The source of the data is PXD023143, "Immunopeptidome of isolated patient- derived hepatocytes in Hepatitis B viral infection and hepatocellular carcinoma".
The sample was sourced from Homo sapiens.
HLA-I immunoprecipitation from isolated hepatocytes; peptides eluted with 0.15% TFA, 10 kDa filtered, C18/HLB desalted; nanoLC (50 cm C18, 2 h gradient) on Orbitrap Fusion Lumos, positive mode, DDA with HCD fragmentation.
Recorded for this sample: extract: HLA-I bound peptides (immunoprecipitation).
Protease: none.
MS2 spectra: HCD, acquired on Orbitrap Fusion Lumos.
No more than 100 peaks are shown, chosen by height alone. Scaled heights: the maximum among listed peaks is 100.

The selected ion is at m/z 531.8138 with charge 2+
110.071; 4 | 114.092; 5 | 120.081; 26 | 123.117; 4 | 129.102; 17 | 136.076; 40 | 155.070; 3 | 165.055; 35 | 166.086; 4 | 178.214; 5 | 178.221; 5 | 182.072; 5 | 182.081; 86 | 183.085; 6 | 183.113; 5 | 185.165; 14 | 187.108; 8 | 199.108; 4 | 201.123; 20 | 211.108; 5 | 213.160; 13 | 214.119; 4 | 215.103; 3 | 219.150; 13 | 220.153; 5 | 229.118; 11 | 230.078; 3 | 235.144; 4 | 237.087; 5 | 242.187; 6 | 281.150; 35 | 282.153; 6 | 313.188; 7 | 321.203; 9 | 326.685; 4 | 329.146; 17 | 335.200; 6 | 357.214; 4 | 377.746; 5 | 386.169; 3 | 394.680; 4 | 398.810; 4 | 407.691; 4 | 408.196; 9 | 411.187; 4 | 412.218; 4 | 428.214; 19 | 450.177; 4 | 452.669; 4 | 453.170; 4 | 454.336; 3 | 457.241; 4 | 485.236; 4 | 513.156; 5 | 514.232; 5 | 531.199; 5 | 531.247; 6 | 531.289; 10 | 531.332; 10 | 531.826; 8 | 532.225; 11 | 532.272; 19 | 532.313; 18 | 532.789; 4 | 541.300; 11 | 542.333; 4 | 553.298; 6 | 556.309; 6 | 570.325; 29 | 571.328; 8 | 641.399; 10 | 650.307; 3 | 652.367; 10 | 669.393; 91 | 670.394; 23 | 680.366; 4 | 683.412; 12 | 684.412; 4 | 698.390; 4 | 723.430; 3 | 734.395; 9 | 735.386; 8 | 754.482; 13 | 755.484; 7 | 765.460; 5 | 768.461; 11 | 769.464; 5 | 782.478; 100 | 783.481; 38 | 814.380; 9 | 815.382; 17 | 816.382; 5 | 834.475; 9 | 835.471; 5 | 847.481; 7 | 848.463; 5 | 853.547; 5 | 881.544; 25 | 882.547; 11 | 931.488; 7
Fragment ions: 182.081 is y1 +Y | 281.150 is y2 +V | 242.187 is b2 +IK | 357.214 is b3 +D | 570.325 is b5 +NV | 669.393 is b6 +V | 335.200 is b6++ | 782.478 is b7 +I | 881.544 is b8 +V | 553.298 is b5-NH3 | 652.367 is b6-NH3 | 326.685 is b6-NH3++ | 542.333 is a5 | 641.399 is a6 | 754.482 is a7 | 853.547 is a8 | 185.165 is int(VI-CO) | 213.160 is int(VI) | 214.119 is int(NV) | 230.078 is int(DN) | 313.188 is int(NVV) | 329.146 is int(DNV) | 428.214 is int(DNVV) | 457.241 is int(KDNV) | 136.076 is imm. Y | 183.085 is y1 M+1 | 282.153 is y2 M+1 | 571.328 is b5 M+1 | 670.394 is b6 M+1 | 755.484 is a7 M+1 | 783.481 is b7 M+1 | 882.547 is b8 M+1
Sequence: IKDNVVIVY (confident)
PTMs: none; Formula: C50H83N11O14; Theoretical neutral mass: 1061.6121 Da; Backbone bonds with an ion: 6 of 8; Species: Homo sapiens; Order taken from the database: I1-K2, N4-V5